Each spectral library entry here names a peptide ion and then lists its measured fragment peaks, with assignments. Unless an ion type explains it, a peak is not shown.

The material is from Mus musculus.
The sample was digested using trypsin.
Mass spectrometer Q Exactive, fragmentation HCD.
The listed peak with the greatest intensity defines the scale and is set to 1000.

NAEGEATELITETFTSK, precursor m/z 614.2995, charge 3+
m/z 129.102, Int. 174 "y(1)-H2O"
m/z 130.086, Int. 79 "y(1)-NH3"
m/z 147.113, Int. 100 "y(1)"
m/z 158.092, Int. 214 "a(2)"
m/z 186.086, Int. 216 "b(2)"
m/z 187.143, Int. 198 "int(IT-CO)"
m/z 197.128, Int. 87 "int(IT-H2O)"
m/z 203.103, Int. 90 "int(TE-CO)"
m/z 215.139, Int. 70 "int(IT)"
m/z 231.097, Int. 126 "int(TE)"
m/z 234.144, Int. 163 "y(2)"
m/z 298.103, Int. 131 "b(3)-NH3"
m/z 315.130, Int. 132 "b(3)"
m/z 316.114, Int. 73 "int(EGE)"
m/z 335.193, Int. 310 "y(3)"
m/z 482.263, Int. 175 "y(4)"
m/z 583.311, Int. 347 "y(5)"
m/z 655.271, Int. 104 "b(7)-H2O"
m/z 673.277, Int. 100 "b(7)"
m/z 712.354, Int. 346 "y(6)"
m/z 784.315, Int. 175 "b(8)-H2O"
m/z 785.310, Int. 181 "b(8)-NH3"
m/z 795.390, Int. 92 "y(7)-H2O"
m/z 802.325, Int. 182 "b(8)"
m/z 813.401, Int. 1000 "y(7)"
m/z 926.482, Int. 413 "y(8)"
m/z 1039.574, Int. 114 "y(9)"
Estimated probability: 99%